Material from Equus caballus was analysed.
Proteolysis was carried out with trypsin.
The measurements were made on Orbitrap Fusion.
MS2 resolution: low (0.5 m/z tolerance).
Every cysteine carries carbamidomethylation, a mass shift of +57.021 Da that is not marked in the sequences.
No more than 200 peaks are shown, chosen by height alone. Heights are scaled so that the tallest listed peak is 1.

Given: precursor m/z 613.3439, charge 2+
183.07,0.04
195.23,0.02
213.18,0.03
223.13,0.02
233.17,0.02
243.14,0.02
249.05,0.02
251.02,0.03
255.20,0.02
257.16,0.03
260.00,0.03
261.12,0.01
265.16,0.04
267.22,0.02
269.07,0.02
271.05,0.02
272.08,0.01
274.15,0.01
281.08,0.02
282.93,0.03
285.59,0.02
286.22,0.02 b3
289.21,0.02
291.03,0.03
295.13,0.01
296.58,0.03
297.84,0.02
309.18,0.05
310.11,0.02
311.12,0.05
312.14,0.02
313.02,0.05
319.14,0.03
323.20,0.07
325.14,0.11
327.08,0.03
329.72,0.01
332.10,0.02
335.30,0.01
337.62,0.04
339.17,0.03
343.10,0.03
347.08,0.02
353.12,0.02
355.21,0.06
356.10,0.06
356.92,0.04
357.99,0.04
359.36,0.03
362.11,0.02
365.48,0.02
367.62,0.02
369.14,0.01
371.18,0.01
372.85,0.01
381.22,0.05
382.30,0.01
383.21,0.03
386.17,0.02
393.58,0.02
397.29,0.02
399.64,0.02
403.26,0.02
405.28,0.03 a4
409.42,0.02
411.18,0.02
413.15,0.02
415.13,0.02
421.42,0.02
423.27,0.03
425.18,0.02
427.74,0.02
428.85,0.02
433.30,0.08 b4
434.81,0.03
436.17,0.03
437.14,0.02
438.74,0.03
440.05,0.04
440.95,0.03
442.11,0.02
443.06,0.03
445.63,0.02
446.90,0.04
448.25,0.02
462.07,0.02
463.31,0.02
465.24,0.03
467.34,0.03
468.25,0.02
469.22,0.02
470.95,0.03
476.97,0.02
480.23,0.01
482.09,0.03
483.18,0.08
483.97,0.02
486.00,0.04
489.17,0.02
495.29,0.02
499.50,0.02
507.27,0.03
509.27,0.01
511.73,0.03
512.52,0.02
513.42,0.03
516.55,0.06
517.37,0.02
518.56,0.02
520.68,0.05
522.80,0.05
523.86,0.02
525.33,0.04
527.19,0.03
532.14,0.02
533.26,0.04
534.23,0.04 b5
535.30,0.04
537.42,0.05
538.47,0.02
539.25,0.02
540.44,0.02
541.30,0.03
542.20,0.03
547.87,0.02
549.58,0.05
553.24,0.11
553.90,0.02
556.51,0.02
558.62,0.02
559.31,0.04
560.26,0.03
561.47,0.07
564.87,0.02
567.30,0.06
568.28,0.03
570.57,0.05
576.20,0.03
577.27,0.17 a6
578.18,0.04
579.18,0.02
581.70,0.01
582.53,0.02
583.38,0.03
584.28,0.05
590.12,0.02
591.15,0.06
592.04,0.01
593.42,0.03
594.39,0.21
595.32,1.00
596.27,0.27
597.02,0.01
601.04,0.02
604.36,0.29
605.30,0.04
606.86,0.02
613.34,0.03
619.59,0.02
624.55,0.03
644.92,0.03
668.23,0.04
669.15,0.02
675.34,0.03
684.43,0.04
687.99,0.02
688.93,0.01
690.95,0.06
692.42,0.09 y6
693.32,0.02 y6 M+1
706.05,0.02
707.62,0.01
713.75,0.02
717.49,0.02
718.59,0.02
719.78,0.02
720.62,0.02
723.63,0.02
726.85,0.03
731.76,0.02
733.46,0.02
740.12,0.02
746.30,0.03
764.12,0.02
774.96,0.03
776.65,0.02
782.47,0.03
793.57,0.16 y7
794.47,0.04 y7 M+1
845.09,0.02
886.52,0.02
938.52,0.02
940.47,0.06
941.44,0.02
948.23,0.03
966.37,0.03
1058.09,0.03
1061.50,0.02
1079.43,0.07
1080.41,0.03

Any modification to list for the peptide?
Nope.

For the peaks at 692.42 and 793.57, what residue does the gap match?
A difference of 101.15 is observed; it matches threonine (T), residue mass 101.05.

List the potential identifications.
GDLFTATFLIK [0.99]

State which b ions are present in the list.
b3, b4 and b5.

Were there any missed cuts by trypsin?
Zero missed sites.

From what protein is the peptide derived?
Rabankyrin-5 (ANKFY1, A0A9L0SDT5), residues 342 to 352.